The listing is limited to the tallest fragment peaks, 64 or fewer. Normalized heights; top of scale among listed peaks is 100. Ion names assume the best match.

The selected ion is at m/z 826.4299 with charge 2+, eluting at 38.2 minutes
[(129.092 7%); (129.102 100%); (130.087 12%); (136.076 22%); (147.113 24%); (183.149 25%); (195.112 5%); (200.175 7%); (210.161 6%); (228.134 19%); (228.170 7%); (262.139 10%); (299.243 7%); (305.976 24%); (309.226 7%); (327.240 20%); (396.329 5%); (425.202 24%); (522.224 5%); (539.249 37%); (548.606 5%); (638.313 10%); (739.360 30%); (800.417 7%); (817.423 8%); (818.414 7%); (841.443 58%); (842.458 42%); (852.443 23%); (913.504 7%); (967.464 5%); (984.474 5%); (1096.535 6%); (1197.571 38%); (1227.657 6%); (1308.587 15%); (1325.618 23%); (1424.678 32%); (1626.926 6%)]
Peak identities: {"147.113": "y1 +K", "262.139": "y2 +D", "425.202": "y3 +Y", "539.249": "y4 +N", "638.313": "y5 +V", "739.360": "y6 +T", "852.443": "y7 +I", "967.464": "y8 +D", "1197.571": "y10 +TE", "1325.618": "y11 +Q", "1424.678": "y12 +V", "228.170": "b2 +KV", "327.240": "b3 +V", "800.417": "b7", "913.504": "b8 +I", "1227.657": "b11 +TVN", "129.102": "y1-H2O", "130.087": "y1-NH3", "522.224": "y4-NH3", "1308.587": "y11-NH3", "210.161": "b2-H2O", "309.226": "b3-H2O", "200.175": "a2", "299.243": "a3", "817.423": "p-H2O^2", "228.134": "int(VQ)", "136.076": "imm. Y"}
Peptide call: KVVQTEDITVNYDK
Chance of being right: 0.99
PTMs: none | Elemental formula: C72H118N18O26 | Theoretical neutral mass: 1650.8465 Da | Protein match: Oxidoreductase, NAD/FAD binding subunit (CD630_01760, Q18CR6) | Taxon: Clostridioides difficile | Order taken from the database: K1-V2, T5-E6

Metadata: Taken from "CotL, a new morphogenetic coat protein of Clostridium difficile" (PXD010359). The material is from Clostridioides difficile 630. Experimental condition: strain: 630; material: spores; extract: total spore proteins, urea 8 M. The digesting enzyme was trypsin. Spectra were recorded on Q Exactive HF using HCD fragmentation.